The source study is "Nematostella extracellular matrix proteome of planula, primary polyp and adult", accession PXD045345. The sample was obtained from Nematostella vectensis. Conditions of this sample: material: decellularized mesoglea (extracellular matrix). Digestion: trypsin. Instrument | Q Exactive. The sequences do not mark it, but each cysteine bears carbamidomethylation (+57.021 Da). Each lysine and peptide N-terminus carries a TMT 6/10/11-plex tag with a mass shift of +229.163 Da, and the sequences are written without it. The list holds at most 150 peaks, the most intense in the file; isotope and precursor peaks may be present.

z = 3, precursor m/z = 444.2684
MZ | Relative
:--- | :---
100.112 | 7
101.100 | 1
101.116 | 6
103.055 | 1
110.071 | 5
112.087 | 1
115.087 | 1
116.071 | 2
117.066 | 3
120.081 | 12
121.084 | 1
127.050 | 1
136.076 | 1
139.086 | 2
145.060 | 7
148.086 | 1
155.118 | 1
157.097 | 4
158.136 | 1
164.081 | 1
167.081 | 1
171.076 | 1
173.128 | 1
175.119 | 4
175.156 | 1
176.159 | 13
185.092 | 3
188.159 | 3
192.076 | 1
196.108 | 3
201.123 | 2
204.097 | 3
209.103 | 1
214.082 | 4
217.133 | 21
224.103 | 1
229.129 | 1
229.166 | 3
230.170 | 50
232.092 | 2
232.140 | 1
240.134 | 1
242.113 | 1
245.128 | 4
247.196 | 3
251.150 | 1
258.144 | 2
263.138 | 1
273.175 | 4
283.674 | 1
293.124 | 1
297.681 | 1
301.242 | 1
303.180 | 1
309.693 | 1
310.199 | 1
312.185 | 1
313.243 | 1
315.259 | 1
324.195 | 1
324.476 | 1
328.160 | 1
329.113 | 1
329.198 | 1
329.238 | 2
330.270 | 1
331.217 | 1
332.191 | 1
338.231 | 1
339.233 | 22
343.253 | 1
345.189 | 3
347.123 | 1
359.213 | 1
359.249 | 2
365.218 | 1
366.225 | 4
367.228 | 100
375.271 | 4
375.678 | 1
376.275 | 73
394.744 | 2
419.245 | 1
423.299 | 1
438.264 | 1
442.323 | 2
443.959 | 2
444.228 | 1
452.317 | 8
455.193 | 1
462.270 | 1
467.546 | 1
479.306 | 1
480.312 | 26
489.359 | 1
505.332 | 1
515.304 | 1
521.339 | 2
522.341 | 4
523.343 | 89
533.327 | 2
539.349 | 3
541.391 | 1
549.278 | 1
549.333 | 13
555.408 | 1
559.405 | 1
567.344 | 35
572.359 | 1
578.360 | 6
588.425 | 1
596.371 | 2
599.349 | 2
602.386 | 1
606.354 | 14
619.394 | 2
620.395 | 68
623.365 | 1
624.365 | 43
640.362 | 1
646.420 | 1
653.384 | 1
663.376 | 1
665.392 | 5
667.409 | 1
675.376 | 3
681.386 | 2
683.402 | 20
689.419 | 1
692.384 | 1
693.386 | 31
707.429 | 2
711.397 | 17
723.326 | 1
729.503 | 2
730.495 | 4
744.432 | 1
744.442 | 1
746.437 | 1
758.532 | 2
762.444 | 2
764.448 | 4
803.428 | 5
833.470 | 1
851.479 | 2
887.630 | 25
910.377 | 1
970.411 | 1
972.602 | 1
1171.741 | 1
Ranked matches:
1. HISGSPFK	secure
Elemental formula: C56[13C]8H101N13[15N]2O15
Monoisotopic mass: 1329.7811 Da
Mass error: +1.7 ppm
Matched intensity: 79%
Bond coverage: 7 of 7
From protein: Calponin-homology (CH) domain-containing protein (NEMVEDRAFT_v1g239614, A7RNL3)
Residues: 2969-2976
Precursor neutral mass: 1329.783 Da
Ion assignments: imm H (110.07); int SG-CO (117.07); imm F (120.08); imm F iso1 (121.08); int SG-H2O (127.05); int SG (145.06); int SP-CO (157.10); int SP-H2O (167.08); int IS-CO (173.13); int SP (185.09); int IS (201.12); int SGS-H2O (214.08); int PF-CO (217.13); int GSP-H2O (224.10); whole tag (230.17); int SGS (232.09); int ISG-H2O (240.13); int GSP (242.11); int PF (245.13); int ISG (258.14); a1 (339.23); y1-NH3 (359.25); b1 (367.23); y1 (376.28); precursor-H2O^3 (438.26); a2 (452.32); b2 (480.31); y2-H2O (505.33); y2 (523.34); a3 (539.35); b3-H2O (549.33); b3 (567.34); a4 (596.37); y3-H2O (602.39); b4-H2O (606.35); y3 (620.40); b4 (624.37); a5 (683.40); y4-H2O (689.42); b5-H2O (693.39); y4 (707.43); b5 (711.40); y5-H2O (746.44); y5 (764.45); y6-H2O (833.47); y6 (851.48)